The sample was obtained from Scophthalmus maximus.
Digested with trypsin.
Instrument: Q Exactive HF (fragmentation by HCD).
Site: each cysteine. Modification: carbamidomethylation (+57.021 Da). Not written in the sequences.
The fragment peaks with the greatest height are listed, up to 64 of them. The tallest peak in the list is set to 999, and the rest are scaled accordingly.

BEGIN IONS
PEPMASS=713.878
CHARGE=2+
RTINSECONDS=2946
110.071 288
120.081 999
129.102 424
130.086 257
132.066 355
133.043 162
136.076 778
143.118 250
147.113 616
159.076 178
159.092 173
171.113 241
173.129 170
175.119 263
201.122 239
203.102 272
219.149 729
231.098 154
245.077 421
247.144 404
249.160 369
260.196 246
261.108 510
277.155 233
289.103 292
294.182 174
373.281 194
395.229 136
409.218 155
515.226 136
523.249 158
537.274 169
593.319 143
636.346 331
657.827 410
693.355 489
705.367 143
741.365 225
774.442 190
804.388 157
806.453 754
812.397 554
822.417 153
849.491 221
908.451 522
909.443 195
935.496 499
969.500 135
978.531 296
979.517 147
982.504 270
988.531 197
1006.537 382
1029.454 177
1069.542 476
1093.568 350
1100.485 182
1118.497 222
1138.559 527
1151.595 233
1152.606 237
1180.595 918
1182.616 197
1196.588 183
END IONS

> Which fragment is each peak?
  120.081 imm(F)
  175.119 y1
  219.149 a2
  247.144 b2
  409.218 y3
  537.274 y4
  636.346 y5
  806.453 y7
  935.496 y8
  988.531 y9-H2O
  1006.537 y9
  1093.568 y10
  1180.595 y11

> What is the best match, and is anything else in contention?
VFSSAEGLVQSFR
Certainty: 0.90
Other candidates: nothing close

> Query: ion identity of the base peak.
m/z: 120.081 | Ion: imm(F) | Description: the immonium ion of phenylalanine

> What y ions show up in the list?
y1, y3, y4, y5, y7, y8, y9, y10 and y11.

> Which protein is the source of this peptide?
Ubiquitin-protein ligase E3A (LOC118299429, A0A2U9AVZ9), residues 175 to 187 (not unique: other genes encoding it, 1).